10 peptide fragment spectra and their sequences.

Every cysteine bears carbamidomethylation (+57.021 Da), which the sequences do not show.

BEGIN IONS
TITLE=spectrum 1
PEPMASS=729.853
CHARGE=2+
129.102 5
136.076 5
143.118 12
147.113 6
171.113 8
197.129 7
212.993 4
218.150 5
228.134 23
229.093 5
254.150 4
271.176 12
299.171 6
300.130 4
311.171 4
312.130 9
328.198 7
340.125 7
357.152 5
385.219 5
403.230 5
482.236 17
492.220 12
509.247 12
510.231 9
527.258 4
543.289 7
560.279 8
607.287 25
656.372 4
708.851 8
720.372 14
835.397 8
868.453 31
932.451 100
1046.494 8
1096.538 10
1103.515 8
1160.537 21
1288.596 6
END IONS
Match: GLGAGGNPDIGM[+15.9949]NAAK
How sure: 99%
Could also be: none
Marked peaks: y1-H2O+ 129.102 | a2+ 143.118 | y1+ 147.113 | b2+ 171.113 | y2+ 218.150 | b3+ 228.134 | internal-GGN 229.093 | y3-H2O+ 271.176 | b4+ 299.171 | internal-AGGN 300.130 | y4-H2O+ 385.219 | y4+ 403.230 | b7-H2O+ 509.247 | b7-NH3+ 510.231 | b7+ 527.258 | y6-CH4SO+ 543.289 | y6+ 607.287 | y7-CH4SO+ 656.372 | y7+ 720.372 | y8+ 835.397 | y9-CH4SO+ 868.453 | y9+ 932.451 | y10+ 1046.494 | y12-CH4SO+ 1096.538 | y11+ 1103.515 | y12+ 1160.537 | y14+ 1288.596

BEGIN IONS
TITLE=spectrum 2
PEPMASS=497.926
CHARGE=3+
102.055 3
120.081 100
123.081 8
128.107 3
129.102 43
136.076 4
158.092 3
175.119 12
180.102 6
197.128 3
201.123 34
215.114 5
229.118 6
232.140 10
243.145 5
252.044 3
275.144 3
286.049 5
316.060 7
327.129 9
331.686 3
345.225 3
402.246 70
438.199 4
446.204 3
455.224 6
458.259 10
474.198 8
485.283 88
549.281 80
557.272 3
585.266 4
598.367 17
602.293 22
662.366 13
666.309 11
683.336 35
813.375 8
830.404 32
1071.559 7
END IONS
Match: DIKPDNFLM[+15.9949]GLGR
How sure: 99%
Could also be: none
Marked peaks: imm F 120.081 | y1-NH3+ 158.092 | y1+ 175.119 | a2+ 201.123 | y2-NH3+ 215.114 | b2+ 229.118 | y2+ 232.140 | y5-CH4SO++ 243.145 | y5++ 275.144 | internal-PDN 327.129 | y6++ 331.686 | y3+ 345.225 | y4+ 402.246 | internal-KPDN 455.224 | internal-PDNF 474.198 | y5-CH4SO+ 485.283 | y5+ 549.281 | y6-CH4SO+ 598.367 | y6+ 662.366 | b6-NH3+ 666.309 | b6+ 683.336 | b7-NH3+ 813.375 | b7+ 830.404 | y10-CH4SO+ 1071.559

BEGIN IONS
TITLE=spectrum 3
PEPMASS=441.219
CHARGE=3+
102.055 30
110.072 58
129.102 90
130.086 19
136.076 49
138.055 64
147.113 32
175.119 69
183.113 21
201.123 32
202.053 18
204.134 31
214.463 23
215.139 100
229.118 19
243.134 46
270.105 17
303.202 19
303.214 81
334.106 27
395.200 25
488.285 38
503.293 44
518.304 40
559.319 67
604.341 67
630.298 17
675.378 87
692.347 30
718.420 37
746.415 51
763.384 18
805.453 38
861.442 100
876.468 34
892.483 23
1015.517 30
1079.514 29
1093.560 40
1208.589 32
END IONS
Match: LEAM[+15.9949]DAATAEKR
How sure: 99%
Could also be: none
Marked peaks: imm E 102.055 | y1+ 175.119 | a2+ 215.139 | b2+ 243.134 | y2+ 303.214 | internal-AM[+15.9949]D 334.106 | y4+ 503.293 | y5+ 604.341 | y6+ 675.378 | y7+ 746.415 | y8+ 861.442 | y10-CH4SO+ 1015.517 | y10+ 1079.514

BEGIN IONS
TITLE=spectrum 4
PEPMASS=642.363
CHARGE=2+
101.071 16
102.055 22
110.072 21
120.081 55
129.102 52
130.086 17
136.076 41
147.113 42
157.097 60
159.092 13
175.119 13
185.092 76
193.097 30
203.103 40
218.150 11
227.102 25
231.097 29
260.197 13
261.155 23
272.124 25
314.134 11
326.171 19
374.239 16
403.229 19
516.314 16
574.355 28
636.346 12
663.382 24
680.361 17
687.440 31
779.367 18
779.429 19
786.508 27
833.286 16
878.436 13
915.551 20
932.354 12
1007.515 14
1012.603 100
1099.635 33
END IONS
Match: SPSPEVISILNK
How sure: 99%
Could also be: none
Marked peaks: imm E 102.055 | y1-H2O+ 129.102 | y1-NH3+ 130.086 | y1+ 147.113 | a2+ 157.097 | b2+ 185.092 | internal-PE 227.102 | y2+ 261.155 | b3+ 272.124 | internal-SPE 314.134 | internal-PEV 326.171 | y3+ 374.239 | y5+ 574.355 | y6+ 687.440 | y7+ 786.508 | y8+ 915.551 | y9+ 1012.603 | y10+ 1099.635

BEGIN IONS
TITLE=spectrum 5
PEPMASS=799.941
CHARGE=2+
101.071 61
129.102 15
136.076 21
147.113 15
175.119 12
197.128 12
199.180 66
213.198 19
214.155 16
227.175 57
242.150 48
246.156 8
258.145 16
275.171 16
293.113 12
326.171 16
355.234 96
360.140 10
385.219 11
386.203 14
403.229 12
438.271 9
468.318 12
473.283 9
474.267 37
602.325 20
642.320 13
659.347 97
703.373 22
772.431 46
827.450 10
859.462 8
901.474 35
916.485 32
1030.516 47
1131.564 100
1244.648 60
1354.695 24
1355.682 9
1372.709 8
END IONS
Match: ILQLTEEIGQAQQK
How sure: 99%
Could also be: none
Marked peaks: imm Q 101.071 | y1-H2O+ 129.102 | y1+ 147.113 | a2+ 199.180 | internal-LQ-CO 214.155 | b2+ 227.175 | internal-LQ 242.150 | y2-NH3+ 258.145 | y2+ 275.171 | b3+ 355.234 | internal-TEE 360.140 | y3-H2O+ 385.219 | y3-NH3+ 386.203 | y3+ 403.229 | b4+ 468.318 | y4+ 474.267 | y5+ 602.325 | y6-NH3+ 642.320 | y6+ 659.347 | y7+ 772.431 | b7+ 827.450 | y8+ 901.474 | y9+ 1030.516 | y10+ 1131.564 | y11+ 1244.648 | y12-H2O+ 1354.695 | y12-NH3+ 1355.682 | y12+ 1372.709

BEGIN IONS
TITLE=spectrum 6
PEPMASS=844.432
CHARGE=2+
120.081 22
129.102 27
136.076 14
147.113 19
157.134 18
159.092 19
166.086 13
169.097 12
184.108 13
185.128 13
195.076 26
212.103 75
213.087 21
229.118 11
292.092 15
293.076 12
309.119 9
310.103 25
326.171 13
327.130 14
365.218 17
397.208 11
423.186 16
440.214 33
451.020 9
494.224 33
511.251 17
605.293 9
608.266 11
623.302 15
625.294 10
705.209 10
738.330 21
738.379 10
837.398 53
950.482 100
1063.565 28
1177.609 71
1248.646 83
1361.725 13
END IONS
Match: NPDLANLLVDEEFAK
How sure: 99%
Could also be: none
Marked peaks: imm F 120.081 | y1-H2O+ 129.102 | y1+ 147.113 | internal-LA-CO 157.134 | a2+ 184.108 | internal-LA 185.128 | b2-NH3+ 195.076 | b2+ 212.103 | internal-PD 213.087 | internal-DL 229.118 | b3-H2O+ 309.119 | b3-NH3+ 310.103 | internal-PDL 326.171 | b3+ 327.130 | y3+ 365.218 | internal-PDLA 397.208 | b4-NH3+ 423.186 | b4+ 440.214 | b5-NH3+ 494.224 | b5+ 511.251 | y5-H2O+ 605.293 | b6-NH3+ 608.266 | y5+ 623.302 | b6+ 625.294 | y6+ 738.330 | b7+ 738.379 | y7+ 837.398 | y8+ 950.482 | y9+ 1063.565 | y10+ 1177.609 | y11+ 1248.646 | y12+ 1361.725

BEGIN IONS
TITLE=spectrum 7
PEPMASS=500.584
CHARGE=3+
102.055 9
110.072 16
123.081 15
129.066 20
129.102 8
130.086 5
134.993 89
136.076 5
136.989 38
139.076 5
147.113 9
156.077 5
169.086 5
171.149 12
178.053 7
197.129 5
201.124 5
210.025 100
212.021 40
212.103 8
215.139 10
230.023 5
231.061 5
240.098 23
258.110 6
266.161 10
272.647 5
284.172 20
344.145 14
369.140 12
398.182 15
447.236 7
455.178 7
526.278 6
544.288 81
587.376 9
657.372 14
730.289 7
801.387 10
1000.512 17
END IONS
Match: EQEIDDLLPYHK
How sure: 99%
Could also be: none
Marked peaks: a1+ 102.055 | imm H 110.072 | y1-H2O+ 129.102 | y1-NH3+ 130.086 | imm Y 136.076 | y1+ 147.113 | b2-H2O+ 240.098 | b2+ 258.110 | y2-H2O+ 266.161 | y4++ 272.647 | y2+ 284.172 | internal-IDD 344.145 | b3-H2O+ 369.140 | internal-PYH 398.182 | y3+ 447.236 | y4-H2O+ 526.278 | y4+ 544.288 | y5+ 657.372 | b6+ 730.289 | y8+ 1000.512

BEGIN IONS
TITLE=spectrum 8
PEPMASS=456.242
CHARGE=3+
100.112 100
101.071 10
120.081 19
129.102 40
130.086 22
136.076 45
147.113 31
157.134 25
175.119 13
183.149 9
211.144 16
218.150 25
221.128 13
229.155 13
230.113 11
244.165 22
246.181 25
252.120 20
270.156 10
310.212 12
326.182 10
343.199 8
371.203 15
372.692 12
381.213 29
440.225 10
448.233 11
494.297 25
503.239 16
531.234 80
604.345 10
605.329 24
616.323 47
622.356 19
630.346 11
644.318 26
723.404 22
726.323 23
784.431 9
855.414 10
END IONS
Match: VRDCLTQLYAK
How sure: 99%
Could also be: none
Marked peaks: imm Q 101.071 | b2-NH3++ 120.081 | y1-H2O+ 129.102 | y1-NH3+ 130.086 | imm Y 136.076 | y1+ 147.113 | y2+ 218.150 | internal-TQ 230.113 | internal-LTQ 343.199 | b3+ 371.203 | y3+ 381.213 | y4+ 494.297 | a4+ 503.239 | b4+ 531.234 | y5-NH3+ 605.329 | a5+ 616.323 | y5+ 622.356 | b5+ 644.318 | y6+ 723.404 | b7-H2O+ 855.414

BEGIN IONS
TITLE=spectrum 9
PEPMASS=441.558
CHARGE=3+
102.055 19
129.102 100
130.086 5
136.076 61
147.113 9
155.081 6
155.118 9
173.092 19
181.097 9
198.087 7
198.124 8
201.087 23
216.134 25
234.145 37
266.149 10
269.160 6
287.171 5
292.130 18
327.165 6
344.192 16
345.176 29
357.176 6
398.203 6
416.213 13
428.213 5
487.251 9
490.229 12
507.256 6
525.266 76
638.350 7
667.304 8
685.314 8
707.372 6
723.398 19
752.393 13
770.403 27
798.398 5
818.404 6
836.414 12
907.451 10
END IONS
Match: TEQKM[+15.9949]LAAEASK
How sure: 90%
Could also be: none
Marked peaks: imm E 102.055 | y1-H2O+ 129.102 | y1-NH3+ 130.086 | y1+ 147.113 | y2-H2O+ 216.134 | y2+ 234.145 | y3-H2O+ 287.171 | y4-H2O+ 416.213 | b4+ 487.251 | b7+ 818.404 | y8+ 836.414

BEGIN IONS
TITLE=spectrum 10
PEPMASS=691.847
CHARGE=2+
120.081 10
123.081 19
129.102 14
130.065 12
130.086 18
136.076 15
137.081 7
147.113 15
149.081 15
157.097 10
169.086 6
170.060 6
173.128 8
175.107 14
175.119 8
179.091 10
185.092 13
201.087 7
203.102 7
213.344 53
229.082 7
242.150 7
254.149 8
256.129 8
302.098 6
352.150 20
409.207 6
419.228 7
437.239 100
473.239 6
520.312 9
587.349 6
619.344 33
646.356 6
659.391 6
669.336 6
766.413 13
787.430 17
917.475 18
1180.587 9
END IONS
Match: TTADDLFPLFDK
How sure: 90%
Could also be: none
Marked peaks: imm F 120.081 | y1-H2O+ 129.102 | y1-NH3+ 130.086 | y1+ 147.113 | a2+ 175.107 | b2-H2O+ 185.092 | b2+ 203.102 | b3-H2O+ 256.129 | internal-ADD 302.098 | y3+ 409.207 | internal-DLFP 473.239 | y5+ 619.344 | y6+ 766.413 | y10+ 1180.587

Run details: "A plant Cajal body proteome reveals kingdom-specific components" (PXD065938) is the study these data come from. This sample is of Nicotiana benthamiana origin. The study isolates plant Cajal bodies from Nicotiana benthamiana leaves by fluorescence-activated nuclei and particle sorting of coilin-GFP-labelled particles and profiles them by label-free proteomics against nuclear input and negative-control samples. TurboID proximity labelling with Cajal body proteins as baits, against free TurboID, complements the isolated proteome. The deposited runs are search-engine peak list partitions, each pooling spectra from all samples of one experiment. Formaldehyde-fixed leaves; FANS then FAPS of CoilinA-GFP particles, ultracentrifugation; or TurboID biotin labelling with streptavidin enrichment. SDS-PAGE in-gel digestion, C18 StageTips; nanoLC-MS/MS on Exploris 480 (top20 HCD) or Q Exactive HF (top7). Digest: trypsin. Fragments with a clear isotope pattern were recalculated as singly charged ions.